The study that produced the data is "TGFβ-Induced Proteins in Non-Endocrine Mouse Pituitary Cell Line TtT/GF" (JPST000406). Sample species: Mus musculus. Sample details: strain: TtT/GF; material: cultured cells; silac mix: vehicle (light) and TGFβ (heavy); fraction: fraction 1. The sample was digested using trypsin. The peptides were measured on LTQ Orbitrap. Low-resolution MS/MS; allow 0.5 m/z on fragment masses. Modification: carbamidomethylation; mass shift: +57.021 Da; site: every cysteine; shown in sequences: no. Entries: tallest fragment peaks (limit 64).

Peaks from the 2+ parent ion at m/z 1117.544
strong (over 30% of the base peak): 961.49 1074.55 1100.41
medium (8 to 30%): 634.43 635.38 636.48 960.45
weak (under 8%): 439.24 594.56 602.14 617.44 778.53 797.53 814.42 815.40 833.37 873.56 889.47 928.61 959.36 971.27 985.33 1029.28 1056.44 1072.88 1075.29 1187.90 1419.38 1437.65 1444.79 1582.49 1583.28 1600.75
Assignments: 594.56 (y11++), 634.43 (y6), 797.53 (y7), 928.61 (y8), 1437.65 (b14), 1600.75 (b15)
Sequence: DLYANNVLSGGTTMYPGIADR(+6.02)
Confidence: good
Alternative assignments: none
Modified residues: a heavy SILAC label on R21; Formula: C90[13C]6H150N26O33S; Explained intensity: 12%; Bonds covered: 4 of 20; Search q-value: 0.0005; Precursor neutral mass: 2233.073 Da; Residues the ladder does not order: D1-G10, G11-T13, P16-R21